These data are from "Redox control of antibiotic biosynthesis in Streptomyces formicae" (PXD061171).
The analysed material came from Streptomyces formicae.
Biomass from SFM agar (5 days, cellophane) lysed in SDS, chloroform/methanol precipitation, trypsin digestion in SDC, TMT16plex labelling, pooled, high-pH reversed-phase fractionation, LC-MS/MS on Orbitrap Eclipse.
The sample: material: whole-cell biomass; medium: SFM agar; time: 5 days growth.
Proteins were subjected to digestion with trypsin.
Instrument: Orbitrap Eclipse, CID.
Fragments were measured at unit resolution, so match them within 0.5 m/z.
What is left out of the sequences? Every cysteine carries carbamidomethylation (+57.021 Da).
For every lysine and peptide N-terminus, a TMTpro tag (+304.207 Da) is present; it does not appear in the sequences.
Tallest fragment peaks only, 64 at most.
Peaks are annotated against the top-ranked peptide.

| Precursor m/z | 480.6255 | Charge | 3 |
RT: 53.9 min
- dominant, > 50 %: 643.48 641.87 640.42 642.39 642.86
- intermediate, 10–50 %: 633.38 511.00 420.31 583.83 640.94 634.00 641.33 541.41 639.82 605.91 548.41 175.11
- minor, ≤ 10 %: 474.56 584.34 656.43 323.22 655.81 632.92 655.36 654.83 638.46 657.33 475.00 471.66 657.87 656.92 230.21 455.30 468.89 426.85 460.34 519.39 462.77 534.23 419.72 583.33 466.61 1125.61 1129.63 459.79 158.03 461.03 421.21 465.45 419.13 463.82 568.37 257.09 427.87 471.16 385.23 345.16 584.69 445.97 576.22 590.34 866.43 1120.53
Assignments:
175.11  y1 +R
511.00  y6²⁺
420.31  b1 +D
455.30  b3²⁺ +KG
548.41  b4²⁺ +W
583.83  b5²⁺ +A
633.38  b6²⁺ +V
474.56  parent-H2O³⁺
421.21  b1 13C
Leading candidate: DKGWAVR - very strong, 98%
Molecular formula: C53[13C]14H108N14[15N]4O16 | Calculated mass: 1438.8542 Da | Precursor mass error: +0.3 ppm | Matched intensity: 22% | Bond coverage: 5 of 6 | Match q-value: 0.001